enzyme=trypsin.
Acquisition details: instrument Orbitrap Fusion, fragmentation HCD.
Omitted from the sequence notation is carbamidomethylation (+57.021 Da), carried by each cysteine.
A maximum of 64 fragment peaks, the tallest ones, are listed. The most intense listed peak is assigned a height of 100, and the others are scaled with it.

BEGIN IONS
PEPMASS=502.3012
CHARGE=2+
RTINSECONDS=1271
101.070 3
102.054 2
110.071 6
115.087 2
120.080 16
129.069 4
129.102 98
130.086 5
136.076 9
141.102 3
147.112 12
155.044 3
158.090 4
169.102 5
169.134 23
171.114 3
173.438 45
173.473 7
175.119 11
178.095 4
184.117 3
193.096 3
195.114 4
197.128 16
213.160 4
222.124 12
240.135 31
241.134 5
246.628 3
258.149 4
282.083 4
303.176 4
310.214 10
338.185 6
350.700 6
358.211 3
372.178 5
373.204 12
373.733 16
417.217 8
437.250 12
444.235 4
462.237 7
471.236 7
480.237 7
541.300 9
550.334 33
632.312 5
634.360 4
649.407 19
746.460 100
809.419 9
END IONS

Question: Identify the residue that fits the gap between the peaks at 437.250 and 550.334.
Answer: For a gap of 113.084, the match is leucine or isoleucine (L/I), with residue mass 113.084.

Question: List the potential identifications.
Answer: EKPVIVYR (high, 99%)

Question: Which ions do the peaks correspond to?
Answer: a1+ = 102.054 | imm. Y = 136.076 | y1-NH3+ = 158.090 | y1+ = 175.119 | b2-H2O+ = 240.135 | b2+ = 258.149 | internal PVI = 310.214 | y2+ = 338.185 | y6++ = 373.733 | y3+ = 437.250 | y4+ = 550.334 | y5+ = 649.407 | y6+ = 746.460

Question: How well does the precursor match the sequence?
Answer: Expected m/z 502.3004; deviation +1.6 ppm.